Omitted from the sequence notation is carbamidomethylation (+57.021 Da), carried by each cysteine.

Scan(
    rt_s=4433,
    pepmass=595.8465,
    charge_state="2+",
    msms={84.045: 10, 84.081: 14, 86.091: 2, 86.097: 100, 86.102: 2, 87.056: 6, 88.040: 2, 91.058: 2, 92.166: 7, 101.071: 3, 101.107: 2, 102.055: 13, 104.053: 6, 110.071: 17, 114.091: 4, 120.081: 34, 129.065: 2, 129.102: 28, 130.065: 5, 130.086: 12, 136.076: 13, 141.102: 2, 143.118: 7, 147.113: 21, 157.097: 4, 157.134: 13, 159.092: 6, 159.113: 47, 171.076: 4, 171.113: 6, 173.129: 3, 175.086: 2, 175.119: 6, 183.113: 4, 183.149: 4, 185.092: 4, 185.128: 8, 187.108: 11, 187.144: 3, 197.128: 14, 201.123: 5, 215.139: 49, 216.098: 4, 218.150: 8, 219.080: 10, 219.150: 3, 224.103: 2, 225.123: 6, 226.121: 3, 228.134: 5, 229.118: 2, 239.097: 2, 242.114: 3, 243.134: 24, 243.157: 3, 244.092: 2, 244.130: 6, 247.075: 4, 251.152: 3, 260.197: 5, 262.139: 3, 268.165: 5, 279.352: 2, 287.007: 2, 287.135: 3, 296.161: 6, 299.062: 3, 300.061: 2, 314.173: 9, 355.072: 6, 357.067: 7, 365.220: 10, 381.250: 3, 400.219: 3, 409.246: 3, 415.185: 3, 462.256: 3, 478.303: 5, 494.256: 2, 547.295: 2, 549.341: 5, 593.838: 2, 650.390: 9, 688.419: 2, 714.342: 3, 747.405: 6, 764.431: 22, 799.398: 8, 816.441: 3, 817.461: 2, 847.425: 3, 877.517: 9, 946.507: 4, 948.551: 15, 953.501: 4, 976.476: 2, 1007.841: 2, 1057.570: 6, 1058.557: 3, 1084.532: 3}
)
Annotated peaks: 147.113 (y1), 218.150 (y2), 365.220 (y3), 478.303 (y4), 549.341 (y5), 650.390 (y6), 764.431 (y7), 877.517 (y8), 948.551 (y9), 243.134 (b2), 314.173 (b3), 129.102 (y1-H2O), 130.086 (y1-NH3), 201.123 (y2-NH3), 747.405 (y7-NH3), 225.123 (b2-H2O), 296.161 (b3-H2O), 409.246 (b4-H2O), 102.055 (a1), 215.139 (a2), 157.134 (int LA-CO), 185.128 (int LA), 216.098 (int NT), 228.134 (int LN), 287.135 (int NTA), 400.219 (int ALNT), 84.045 (immonium E-H2O), 84.081 (immonium K-NH3), 86.097 (immonium L/I), 87.056 (immonium N), 101.107 (immonium K), 120.081 (immonium F), 219.150 (y2 isotope)
Peptide matches:
- ELALNTALFAK 99%
Mods: none; Calculated monoisotopic mass: 1189.6707 Da; Precursor mass error: +6.5 ppm; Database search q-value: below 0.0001; Precursor neutral mass: 1189.678 Da; Residues the ladder does not order: E1-L2

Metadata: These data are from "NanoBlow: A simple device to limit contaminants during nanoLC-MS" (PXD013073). The material is from Mus musculus. Experimental condition: material: brain tryptic digest; dose: 100 ng peptide injected. Digestion: trypsin. MS2 spectra: HCD, acquired on Q Exactive.